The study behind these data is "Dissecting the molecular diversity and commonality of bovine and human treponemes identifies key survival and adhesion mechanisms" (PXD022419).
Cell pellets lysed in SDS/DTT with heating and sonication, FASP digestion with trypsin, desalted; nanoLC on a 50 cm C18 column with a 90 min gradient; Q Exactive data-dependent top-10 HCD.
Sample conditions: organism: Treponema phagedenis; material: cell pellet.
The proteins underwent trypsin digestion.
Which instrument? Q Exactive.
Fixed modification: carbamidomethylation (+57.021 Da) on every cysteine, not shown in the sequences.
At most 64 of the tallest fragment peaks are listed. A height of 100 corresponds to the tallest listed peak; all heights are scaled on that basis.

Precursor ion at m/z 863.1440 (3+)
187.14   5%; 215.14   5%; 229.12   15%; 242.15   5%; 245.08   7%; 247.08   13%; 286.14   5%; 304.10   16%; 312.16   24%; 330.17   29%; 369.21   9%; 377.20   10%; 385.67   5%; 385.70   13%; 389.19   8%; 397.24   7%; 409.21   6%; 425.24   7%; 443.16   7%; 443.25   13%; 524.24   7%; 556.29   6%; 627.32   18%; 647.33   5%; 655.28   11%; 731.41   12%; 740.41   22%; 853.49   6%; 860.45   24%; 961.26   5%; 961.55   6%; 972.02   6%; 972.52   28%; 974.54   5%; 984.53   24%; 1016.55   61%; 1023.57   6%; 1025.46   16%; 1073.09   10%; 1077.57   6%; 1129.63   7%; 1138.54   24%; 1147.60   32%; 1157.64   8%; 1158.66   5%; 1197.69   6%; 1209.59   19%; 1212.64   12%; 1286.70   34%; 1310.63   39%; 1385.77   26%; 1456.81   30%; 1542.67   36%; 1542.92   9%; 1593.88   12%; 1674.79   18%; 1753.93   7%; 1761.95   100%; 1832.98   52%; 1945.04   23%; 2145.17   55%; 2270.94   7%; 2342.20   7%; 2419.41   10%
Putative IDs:
- LDTIIAQAPAHAVEALLEAVKEER, very strong
PTMs: none
Elemental formula: C114H191N31O37
Precursor error: +3.3 ppm
Backbone bonds with an ion: 12 of 23
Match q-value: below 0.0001
Precursor neutral mass: 2586.410 Da
Peak assignments: 731.41 -> y6+, 860.45 -> y7+, 1286.70 -> y11+, 1385.77 -> y12+, 1456.81 -> y13+, 1593.88 -> y14+, 1761.95 -> y16+, 1832.98 -> y17+, 1016.55 -> y19++, 2145.17 -> y20+, 1073.09 -> y20++, 1129.63 -> y21++, 229.12 -> b2+, 330.17 -> b3+, 443.25 -> b4+, 972.02 -> y18-H2O++, 972.52 -> y18-NH3++, 312.16 -> b3-H2O+, 425.24 -> b4-H2O+, 187.14 -> internal TI-CO, 215.14 -> internal TI
Probable second peptide in the scan: TALTVGVGTIMDSEEVMILATGHNK (3+, m/z 863.11): 556.29 -> y5+, 627.32 -> y6+, 740.41 -> y7+, 853.49 -> y8+, 984.53 -> y9+, 1212.64 -> y11+, 1674.79 -> y15+